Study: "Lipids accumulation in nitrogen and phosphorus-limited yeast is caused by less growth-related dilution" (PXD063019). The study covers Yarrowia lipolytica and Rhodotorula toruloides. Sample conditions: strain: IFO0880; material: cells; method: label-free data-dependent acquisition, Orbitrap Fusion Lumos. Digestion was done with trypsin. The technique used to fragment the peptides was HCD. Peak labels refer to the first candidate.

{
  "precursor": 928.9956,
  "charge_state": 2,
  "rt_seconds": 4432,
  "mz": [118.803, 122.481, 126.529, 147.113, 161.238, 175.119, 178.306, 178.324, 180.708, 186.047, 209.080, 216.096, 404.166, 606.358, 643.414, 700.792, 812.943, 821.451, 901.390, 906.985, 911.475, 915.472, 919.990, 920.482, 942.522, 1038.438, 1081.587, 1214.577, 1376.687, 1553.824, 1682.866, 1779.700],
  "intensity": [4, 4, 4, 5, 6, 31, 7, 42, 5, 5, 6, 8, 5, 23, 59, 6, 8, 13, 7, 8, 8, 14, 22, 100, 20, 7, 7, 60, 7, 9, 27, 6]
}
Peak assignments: 175.119 is y1 | 216.096 is b2 | 606.358 is y10²⁺ | 643.414 is y5 | 812.943 is y14-NH3²⁺ | 821.451 is y14²⁺ | 915.472 is b8 | 919.990 is parent-H2O²⁺ | 920.482 is parent-NH3²⁺ | 942.522 is y8 | 1081.587 is y9-NH3 | 1214.577 is b11 | 1553.824 is b14 | 1682.866 is b15
Peptide: NTGPFELRPSDILIER
Estimated confidence: good
Modified residues: none
Theoretical neutral mass: 1855.9792 Da
Bonds covered: 6 of 15
Precursor neutral mass: 1855.977 Da